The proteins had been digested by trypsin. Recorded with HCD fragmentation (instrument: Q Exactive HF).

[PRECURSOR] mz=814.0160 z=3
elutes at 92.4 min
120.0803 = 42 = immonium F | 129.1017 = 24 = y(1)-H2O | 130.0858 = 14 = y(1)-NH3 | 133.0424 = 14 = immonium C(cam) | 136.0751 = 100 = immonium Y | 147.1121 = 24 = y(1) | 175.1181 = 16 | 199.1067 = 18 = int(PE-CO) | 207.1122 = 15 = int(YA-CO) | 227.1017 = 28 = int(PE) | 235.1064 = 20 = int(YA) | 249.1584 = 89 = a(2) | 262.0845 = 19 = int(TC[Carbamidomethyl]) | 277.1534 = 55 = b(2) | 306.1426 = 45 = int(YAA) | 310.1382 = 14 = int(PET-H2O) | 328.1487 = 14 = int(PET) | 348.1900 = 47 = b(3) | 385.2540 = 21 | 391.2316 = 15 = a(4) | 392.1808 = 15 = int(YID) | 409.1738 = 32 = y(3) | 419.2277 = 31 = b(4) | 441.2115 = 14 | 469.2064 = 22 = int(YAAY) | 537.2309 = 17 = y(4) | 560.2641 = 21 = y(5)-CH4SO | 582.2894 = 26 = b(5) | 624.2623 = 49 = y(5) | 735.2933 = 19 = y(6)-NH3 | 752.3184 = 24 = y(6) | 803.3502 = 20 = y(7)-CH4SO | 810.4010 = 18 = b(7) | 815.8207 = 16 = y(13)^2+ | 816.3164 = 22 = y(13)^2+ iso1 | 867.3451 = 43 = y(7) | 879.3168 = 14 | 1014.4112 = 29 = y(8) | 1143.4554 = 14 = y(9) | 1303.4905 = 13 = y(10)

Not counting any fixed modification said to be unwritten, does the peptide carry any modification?
Yes, modified as follows: carbamidomethylation on C11 and oxidation on M18.

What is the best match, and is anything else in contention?
IYAAYIDPETC[Carbamidomethyl]EFDQSQM[Oxidation]DK
Assignment confidence: confident, 99%
Competing matches: none in contention

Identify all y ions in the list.
y1, y3, y4, y5, y6, y7, y8, y9, y10 and y13.

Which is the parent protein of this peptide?
NAD(P)H-quinone oxidoreductase subunit M, chloroplastic (ndhM, Q2V2S7, Arabidopsis thaliana), residues 99 to 118; it is shared, with other genes numbering 1.